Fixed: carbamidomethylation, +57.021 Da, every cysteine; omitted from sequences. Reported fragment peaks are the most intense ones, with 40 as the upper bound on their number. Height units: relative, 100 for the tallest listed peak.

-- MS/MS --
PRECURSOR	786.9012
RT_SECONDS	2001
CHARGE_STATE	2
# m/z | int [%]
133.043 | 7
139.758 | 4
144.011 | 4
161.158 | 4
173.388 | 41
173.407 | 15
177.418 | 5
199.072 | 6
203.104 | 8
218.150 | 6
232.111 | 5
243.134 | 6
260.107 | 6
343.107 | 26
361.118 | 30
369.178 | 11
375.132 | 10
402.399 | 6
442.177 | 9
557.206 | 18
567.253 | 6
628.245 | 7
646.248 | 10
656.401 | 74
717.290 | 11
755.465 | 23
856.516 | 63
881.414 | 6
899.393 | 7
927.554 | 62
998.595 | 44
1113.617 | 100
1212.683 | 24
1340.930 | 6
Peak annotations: immonium C(cam) at 133.043, y2 at 218.150, internal CV-CO at 232.111, internal CV at 260.107, b3-H2O at 343.107, b3 at 361.118, internal CVD at 375.132, b4-H2O at 442.177, b5-H2O at 557.206, b6-H2O at 628.245, b6 at 646.248, y6 at 656.401, b7 at 717.290, y7 at 755.465, y8 at 856.516, b9-H2O at 899.393, y9 at 927.554, y10 at 998.595, y11 at 1113.617, y12 at 1212.683
Possible peptides:
  EACVDAATVPDLIAK: 99%
Calculated mass: 1571.7865 Da | Mass error: +0.9 ppm | Share of listed intensity explained: 81% | Bond coverage: 8 of 14 | Source protein: Aspartyl/glutamyl-tRNA(Asn/Gln) amidotransferase subunit B (gatB, A0A0D8FYL8) | Precursor neutral mass: 1571.788 Da

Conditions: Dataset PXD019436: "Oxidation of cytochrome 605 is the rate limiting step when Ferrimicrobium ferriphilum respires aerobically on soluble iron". Organism of origin: Ferrimicrobium acidiphilum DSM 19497. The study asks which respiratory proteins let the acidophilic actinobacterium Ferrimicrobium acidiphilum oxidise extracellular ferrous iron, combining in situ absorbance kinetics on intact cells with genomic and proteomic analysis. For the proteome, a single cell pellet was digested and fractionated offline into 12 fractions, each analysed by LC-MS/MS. Conditions of this sample: run type: fraction series; strain: DSM 19497; material: cells; fraction: basic reverse phase fraction 07. Digestion protease: trypsin. Fragmentation: HCD; instrument: Orbitrap Fusion.